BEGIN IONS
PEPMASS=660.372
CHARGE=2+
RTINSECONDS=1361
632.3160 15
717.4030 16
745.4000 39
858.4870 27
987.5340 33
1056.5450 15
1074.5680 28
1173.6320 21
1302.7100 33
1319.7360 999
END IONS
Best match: RAEFQIIESVK
Posterior probability: 90%
Mods: none
Calculated monoisotopic mass: 1318.7245 Da
Backbone bonds with an ion: 6 of 10
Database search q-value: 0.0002
Peak assignments: b5 = 632.3160, b6 = 745.4000, b7 = 858.4870, b8 = 987.5340, b9 = 1074.5680, b10 = 1173.6320, b9-H2O = 1056.5450, a6 = 717.4030, parent = 1319.7360

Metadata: The material is from Phytophthora nicotianae. Sample conditions: material: zoospore flagella membrane fraction; time: zoospore stage; medium: V8 liquid medium, then 2% water agar for 7 days, zoospores released in water; extract: membrane-enriched (Mem-PER), SDS-PAGE gel band in-gel tryptic digest. Protease for the digest: trypsin. Instrument: timsTOF Pro.